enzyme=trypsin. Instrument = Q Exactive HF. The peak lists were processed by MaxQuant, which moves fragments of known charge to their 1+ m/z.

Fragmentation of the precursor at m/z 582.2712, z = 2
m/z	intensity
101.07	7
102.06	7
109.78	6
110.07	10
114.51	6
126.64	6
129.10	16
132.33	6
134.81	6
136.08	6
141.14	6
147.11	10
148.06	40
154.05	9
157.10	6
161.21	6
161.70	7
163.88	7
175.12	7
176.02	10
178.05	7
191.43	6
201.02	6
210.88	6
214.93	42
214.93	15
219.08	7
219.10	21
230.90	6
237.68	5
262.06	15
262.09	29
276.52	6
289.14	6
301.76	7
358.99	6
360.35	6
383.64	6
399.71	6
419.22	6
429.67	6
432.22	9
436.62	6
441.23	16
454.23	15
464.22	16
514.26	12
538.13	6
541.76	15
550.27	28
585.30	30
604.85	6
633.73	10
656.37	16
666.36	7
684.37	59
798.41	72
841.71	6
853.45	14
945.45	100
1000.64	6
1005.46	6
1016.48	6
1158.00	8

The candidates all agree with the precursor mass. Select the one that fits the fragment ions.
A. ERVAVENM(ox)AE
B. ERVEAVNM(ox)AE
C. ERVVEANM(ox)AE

B
The counts of b and y ions that match are 7 for A, 9 for B and 7 for C.

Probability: 0.99
What each peak is: 102.06 a1 | 148.06 y1 | 219.08 internal M(ox)A | 219.10 y2 | 262.09 internal NM(ox) | 399.71 b7(2+) | 464.22 b8-H2O(2+) | 514.26 b4 | 550.27 prec-CH4SO(2+) | 585.30 b5 | 656.37 a6 | 666.36 b6-H2O | 684.37 b6 | 798.41 b7 | 945.45 b8 | 1016.48 b9